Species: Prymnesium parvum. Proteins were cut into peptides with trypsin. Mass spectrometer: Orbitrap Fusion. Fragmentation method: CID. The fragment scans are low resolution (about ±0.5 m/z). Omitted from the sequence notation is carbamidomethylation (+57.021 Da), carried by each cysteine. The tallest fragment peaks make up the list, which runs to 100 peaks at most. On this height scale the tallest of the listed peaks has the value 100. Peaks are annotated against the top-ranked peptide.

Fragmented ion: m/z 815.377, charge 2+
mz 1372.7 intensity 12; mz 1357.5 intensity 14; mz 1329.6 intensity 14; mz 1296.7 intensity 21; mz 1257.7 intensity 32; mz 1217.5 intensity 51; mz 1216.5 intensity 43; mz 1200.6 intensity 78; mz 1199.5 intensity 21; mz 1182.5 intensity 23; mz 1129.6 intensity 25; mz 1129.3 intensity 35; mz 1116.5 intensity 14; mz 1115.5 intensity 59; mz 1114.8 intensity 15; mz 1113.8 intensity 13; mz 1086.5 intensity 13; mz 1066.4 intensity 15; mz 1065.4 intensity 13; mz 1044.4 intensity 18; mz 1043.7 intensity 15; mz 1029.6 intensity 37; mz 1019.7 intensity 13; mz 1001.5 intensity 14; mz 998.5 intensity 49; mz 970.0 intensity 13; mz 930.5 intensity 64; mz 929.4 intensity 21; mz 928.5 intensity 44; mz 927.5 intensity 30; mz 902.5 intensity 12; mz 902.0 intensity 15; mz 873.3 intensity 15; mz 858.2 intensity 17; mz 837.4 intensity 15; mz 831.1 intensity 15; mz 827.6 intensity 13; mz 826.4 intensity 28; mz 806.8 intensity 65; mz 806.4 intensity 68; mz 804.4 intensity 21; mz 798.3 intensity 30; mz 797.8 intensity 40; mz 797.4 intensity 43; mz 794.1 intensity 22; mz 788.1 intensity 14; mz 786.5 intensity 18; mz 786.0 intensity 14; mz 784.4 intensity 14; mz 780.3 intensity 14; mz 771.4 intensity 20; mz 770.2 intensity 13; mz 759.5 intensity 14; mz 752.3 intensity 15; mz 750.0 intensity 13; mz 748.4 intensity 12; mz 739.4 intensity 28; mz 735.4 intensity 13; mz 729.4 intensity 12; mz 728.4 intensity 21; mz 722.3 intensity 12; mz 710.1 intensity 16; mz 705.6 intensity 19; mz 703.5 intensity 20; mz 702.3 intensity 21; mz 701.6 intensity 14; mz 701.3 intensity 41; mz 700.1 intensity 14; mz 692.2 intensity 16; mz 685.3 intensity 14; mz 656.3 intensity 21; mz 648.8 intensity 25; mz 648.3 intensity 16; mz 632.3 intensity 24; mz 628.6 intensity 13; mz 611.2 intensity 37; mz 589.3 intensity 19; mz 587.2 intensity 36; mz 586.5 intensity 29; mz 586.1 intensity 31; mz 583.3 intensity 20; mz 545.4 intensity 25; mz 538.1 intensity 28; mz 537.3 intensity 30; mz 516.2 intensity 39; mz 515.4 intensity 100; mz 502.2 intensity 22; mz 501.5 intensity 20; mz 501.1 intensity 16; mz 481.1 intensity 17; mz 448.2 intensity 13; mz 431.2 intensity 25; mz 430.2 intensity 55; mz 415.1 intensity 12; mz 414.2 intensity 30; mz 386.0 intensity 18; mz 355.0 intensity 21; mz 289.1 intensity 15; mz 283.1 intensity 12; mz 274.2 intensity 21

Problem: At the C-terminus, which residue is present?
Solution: K, lysine.

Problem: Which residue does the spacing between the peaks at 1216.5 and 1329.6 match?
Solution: Here the gap is 113.1, a match for leucine or isoleucine (L/I) with its residue mass of 113.1.

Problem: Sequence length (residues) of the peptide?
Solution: A total of 15 residues.

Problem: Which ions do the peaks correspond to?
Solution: [(448.2, "y3"), (611.2, "y4"), (739.4, "y5"), (826.4, "y6"), (927.5, "y7"), (998.5, "y8"), (1129.3, "y9"), (1216.5, "y10"), (1329.6, "y11"), (701.3, "y12 2+"), (414.2, "b5"), (501.1, "b6"), (632.3, "b7"), (804.4, "b9"), (1182.5, "b12"), (722.3, "y5-NH3"), (1199.5, "y10-NH3"), (283.1, "b4-H2O"), (685.3, "b8-H2O"), (1001.5, "b11-H2O"), (806.4, "precursor-H2O 2+"), (827.6, "y6 isotope")]

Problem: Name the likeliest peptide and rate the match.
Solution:
#1 TGAALSMATSQYWDK [0.99]

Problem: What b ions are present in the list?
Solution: b5, b6, b7, b9 and b12.

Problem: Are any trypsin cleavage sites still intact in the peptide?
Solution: The peptide contains none.

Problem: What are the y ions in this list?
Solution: y3, y4, y5, y6, y7, y8, y9, y10, y11 and y12.